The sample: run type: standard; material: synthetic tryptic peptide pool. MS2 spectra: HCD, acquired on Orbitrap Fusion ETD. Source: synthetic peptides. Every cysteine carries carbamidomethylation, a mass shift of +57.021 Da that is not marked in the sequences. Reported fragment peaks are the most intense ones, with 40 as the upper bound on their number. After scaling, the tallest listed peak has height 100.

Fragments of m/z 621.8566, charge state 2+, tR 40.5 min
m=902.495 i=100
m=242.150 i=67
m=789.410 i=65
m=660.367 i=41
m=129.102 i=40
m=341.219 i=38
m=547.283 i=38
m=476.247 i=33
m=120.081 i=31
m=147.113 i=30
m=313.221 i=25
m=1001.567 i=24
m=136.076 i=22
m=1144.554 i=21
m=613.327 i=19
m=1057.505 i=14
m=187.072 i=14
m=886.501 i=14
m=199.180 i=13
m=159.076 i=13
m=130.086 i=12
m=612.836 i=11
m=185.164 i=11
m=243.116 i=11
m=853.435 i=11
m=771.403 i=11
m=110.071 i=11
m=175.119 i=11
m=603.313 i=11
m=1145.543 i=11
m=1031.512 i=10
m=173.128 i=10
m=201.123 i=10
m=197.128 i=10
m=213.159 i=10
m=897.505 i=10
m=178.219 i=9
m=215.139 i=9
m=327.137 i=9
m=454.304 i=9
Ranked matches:
- LQVLELAGNASK, confident, 99%
Chemical formula: C54H95N15O18
Calculated mass: 1241.6980 Da
Matched intensity: 65%
Bond coverage: 7 of 11
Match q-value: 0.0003
Observed mass: 1241.699 Da
Cleavage: one end was not made by the enzyme
Residues whose order the peaks leave open: L1-Q2, G8-S11
Peaks accounted for: y9 (902.495), b2 (242.150), y8 (789.410), y7 (660.367), y1-H2O (129.102), b3 (341.219), y6 (547.283), y5 (476.247), y1 (147.113), a3 (313.221), y10 (1001.567), AS internal (159.076), y1-NH3 (130.086), VL-CO internal (185.164), y8-H2O (771.403), VL internal (213.159), b4 (454.304)